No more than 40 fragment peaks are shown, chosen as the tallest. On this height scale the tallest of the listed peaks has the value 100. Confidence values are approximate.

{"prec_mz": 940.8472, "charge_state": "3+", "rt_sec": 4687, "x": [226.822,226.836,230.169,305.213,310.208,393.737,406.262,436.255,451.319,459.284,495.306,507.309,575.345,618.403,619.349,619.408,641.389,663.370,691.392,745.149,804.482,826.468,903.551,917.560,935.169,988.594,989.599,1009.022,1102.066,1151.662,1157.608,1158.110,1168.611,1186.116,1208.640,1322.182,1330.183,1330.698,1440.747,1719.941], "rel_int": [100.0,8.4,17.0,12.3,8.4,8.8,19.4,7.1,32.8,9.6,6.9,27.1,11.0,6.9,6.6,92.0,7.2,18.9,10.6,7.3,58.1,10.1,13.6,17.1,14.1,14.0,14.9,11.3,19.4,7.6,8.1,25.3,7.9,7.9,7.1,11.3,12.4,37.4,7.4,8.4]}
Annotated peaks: 305.213 (whole tag) | 310.208 (y3++) | 406.262 (b1) | 451.319 (y1) | 507.309 (b2) | 619.408 (y3) | 663.370 (y10++) | 691.392 (b4) | 804.482 (b5) | 903.551 (y6) | 917.560 (b6) | 935.169 (p-NH3+++) | 988.594 (b7) | 989.599 (b7 isotope) | 1009.022 (y16++) | 1151.662 (b8) | 1157.608 (y19++) | 1440.747 (y11)
Suggested sequence: [TMTpro]-TTPSIIAYTQDGETLVGQPAK[TMTpro] with a sodium ion in place of a proton (+21.982 Da) (unlocalised) (probable)

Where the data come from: The digest was prepared with trypsin. MS/MS acquired on Orbitrap Fusion Lumos.